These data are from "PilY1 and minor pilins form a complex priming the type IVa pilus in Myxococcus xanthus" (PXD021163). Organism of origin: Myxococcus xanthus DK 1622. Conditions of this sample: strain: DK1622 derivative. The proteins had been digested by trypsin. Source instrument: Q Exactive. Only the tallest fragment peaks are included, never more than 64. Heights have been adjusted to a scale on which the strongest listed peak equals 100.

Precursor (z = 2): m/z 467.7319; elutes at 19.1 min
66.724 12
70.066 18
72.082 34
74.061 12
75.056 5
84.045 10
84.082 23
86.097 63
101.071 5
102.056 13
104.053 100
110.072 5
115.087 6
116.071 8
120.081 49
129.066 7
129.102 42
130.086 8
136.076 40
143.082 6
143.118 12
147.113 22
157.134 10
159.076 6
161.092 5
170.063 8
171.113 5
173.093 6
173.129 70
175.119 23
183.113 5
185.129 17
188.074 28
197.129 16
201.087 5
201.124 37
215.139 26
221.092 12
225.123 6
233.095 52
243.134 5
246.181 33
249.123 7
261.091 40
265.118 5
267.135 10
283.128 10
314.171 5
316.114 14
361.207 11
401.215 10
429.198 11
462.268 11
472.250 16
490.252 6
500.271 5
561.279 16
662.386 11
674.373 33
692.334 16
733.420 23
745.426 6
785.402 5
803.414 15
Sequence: MELAEDVK 99%
Precursor error: +1.6 ppm | Matched intensity: 47% | Bond coverage: 6 of 7 | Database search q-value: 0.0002 | Source protein: Conserved domain protein (MXAN_2716, Q1D8U0) | Taxon: Myxococcus xanthus | Precursor neutral mass: 933.449 Da | Stretches of unproven order: L3-A4
Annotated peaks: 72.082 imm V; 84.045 imm E-18; 84.082 imm K-17; 86.097 imm L/I; 102.056 imm E; 104.053 imm M; 129.102 y1-18; 130.086 y1-17; 147.113 y1; 233.095 a2; 246.181 y2; 261.091 b2; 314.171 int ELA; 316.114 int AED; 361.207 y3; 429.198 int LAED; 490.252 y4; 674.373 y6; 785.402 y7-18; 803.414 y7